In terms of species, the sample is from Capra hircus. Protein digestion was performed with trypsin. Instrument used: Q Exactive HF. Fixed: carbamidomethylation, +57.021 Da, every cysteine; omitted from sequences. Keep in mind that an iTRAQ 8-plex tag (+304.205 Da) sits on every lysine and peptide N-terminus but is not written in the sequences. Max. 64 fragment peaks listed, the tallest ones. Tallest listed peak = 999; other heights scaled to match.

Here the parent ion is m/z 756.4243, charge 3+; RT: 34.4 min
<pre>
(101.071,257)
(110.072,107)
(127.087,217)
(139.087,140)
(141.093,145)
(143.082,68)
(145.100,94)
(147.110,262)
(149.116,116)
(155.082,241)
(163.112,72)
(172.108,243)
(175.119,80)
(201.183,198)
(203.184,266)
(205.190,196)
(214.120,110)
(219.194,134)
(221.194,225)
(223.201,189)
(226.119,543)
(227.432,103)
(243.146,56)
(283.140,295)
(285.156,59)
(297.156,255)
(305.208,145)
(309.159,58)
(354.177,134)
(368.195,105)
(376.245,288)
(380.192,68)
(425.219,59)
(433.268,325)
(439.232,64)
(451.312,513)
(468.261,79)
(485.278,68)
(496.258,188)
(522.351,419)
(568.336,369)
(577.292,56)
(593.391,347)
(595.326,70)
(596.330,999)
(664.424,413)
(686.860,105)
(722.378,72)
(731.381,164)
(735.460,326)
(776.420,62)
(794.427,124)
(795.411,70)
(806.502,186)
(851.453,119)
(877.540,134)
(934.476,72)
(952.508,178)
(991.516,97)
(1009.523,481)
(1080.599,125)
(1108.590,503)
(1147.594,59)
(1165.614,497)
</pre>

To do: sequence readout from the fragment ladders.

The neutral mass calculated from the precursor m/z 756.4243 and charge 3+ is 2266.251 Da.

The y ions, taken from the C-terminus, build up from water plus a proton (19.018):
y1 451.312: +432.294 = K(+304.21)
y2 522.351: +71.039 = A
y3 593.391: +71.040 = A
y4 664.424: +71.033 = A
y5 735.460: +71.036 = A
y6 806.502: +71.042 = A
y7 877.540: +71.038 = A
MH+ - last y ion: 1389.72 = a gap, left open

Reading from the N-terminal end, the b series starts at a proton (1.007):
b1 376.245: +375.238 = A with the terminal +304.21
b2 433.268: +57.023 = G
b3 596.330: +163.062 = Y
b5 794.427: +198.097 = a gap that fits P + T (order open)
b6 851.453: +57.026 = G
b7 952.508: +101.055 = T
b8 1009.523: +57.015 = G
b9 1108.590: +99.067 = V
b10 1165.614: +57.024 = G

b 1165.614 plus y 877.540 differs from the neutral mass plus two protons by 225.11 = a gap that fits P + Q (order open)

So far the sequence reads AGY{198.097}GTGVG{225.11}AAAAAAK, with masses in place of the unread parts.

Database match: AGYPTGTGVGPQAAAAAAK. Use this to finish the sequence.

198.097: PT, 198.100 by calculation
225.11: PQ, 225.111 by calculation
Its calculated mass is 2266.253 Da, and the precursor gives 2266.251.

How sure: 99%
What each peak is: imm. Q 101.07, GP-CO internal 127.09, AA internal 143.08, GP internal 155.08, PQ internal 226.12, GPQ internal 283.14, AAAA internal 285.16, PQA internal 297.16, cleaved tag 305.21, GPQA internal 354.18, b1 376.25, b2 433.27, y1 451.31, y2 522.35, a3 568.34, y3 593.39, b3 596.33, y4 664.42, y5 735.46, b5-H2O 776.42, b5 794.43, y6 806.50, b6 851.45, y7 877.54, b7-H2O 934.48, b7 952.51, b8-H2O 991.52, b8 1009.52, a9 1080.60, b9 1108.59, b10-H2O 1147.59, b10 1165.61